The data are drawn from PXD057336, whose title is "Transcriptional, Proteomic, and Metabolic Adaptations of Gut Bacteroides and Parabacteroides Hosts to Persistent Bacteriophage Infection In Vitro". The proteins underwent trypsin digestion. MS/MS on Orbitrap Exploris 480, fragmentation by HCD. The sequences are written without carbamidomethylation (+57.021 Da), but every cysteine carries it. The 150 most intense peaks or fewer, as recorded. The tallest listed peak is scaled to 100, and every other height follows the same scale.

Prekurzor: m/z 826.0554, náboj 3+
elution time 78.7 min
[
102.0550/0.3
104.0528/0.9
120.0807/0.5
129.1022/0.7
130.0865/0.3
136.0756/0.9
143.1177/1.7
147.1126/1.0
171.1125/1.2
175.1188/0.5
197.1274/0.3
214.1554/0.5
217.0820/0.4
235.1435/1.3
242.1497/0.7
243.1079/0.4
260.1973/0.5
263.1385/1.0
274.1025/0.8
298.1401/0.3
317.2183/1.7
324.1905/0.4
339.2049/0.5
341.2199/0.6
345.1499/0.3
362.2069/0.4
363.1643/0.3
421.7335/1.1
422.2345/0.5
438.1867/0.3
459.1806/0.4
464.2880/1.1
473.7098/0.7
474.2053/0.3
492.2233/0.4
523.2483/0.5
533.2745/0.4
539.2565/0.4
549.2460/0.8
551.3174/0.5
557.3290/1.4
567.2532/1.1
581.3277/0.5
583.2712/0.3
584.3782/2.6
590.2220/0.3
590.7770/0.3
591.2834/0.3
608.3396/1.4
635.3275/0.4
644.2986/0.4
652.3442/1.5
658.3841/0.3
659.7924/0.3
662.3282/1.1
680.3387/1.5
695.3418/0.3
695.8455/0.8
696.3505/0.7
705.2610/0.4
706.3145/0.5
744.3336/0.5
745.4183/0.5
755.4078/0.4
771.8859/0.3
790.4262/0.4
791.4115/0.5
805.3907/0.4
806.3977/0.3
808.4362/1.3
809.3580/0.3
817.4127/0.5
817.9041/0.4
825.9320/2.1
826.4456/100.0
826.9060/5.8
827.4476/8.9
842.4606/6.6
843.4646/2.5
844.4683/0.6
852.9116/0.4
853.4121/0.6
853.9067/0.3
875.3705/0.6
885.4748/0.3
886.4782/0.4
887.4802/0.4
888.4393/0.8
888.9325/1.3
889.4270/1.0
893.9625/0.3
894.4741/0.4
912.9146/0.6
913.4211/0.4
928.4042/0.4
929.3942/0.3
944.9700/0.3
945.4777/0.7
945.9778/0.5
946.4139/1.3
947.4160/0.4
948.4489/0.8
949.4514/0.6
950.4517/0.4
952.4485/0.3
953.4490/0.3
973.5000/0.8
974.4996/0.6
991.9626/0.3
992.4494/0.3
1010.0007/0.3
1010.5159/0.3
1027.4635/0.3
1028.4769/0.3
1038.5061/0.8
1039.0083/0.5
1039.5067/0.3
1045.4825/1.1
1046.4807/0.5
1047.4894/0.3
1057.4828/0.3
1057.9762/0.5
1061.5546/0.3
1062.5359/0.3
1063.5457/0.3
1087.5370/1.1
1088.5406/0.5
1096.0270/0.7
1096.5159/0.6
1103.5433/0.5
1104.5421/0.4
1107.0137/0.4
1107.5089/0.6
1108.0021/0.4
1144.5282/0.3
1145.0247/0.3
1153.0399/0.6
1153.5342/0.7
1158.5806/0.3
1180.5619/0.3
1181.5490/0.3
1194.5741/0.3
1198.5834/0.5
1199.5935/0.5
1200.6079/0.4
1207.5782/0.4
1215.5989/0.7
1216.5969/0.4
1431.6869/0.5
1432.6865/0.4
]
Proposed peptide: QLVAN(deam)GCMAVSEGANMPSTPEAIK (confidence 0.95)
Mods: deamidation on N5; Chemical formula: C102H170N28O37S3; Mass error: -0.0 ppm; Backbone bonds with an ion: 16 of 23
Annotation: 842.4606 [y8+]; 843.4646 [y8+ iso1]; 557.3290 [y5+]; 946.4139 [b9+]; 1087.5370 [y10+]; 1045.4825 [b10+]; 421.7335 [y8++]; 147.1126 [y1+]; 104.0528 [imm. M]; 274.1025 [internal SEG]; 973.5000 [y9+]; 242.1497 [b2+]; 129.1022 [y1-H2O+]; 1215.5989 [y12+]; 875.3705 [b8+]; 341.2199 [b3+]; 974.4996 [y9+ iso1]; 844.4683 [y8+ iso2]; 1431.6869 [y14+]; 744.3336 [b7+]; 1046.4807 [b10+ iso1]; 422.2345 [y8++ iso1]; 214.1554 [a2+]; 260.1973 [y2+]; 1199.5935 [y12-NH3+ iso1]; 1198.5834 [y12-NH3+]; 1088.5406 [y10+ iso1]; 745.4183 [y7+]; 947.4160 [b9+ iso1]; 1216.5969 [y12+ iso1]; 243.1079 [internal GAN]; 928.4042 [b9-H2O+]; 1432.6865 [y14+ iso1]; 324.1905 [b3-NH3+]; 929.3942 [b9-NH3+]; 298.1401 [internal PEA]; 1158.5806 [y11+]; 130.0865 [y1-NH3+]; 1047.4894 [b10+ iso2]; 102.0550 [imm. E]; 1027.4635 [b10-H2O+]; 658.3841 [y6+]; 583.2712 [internal PSTPEA]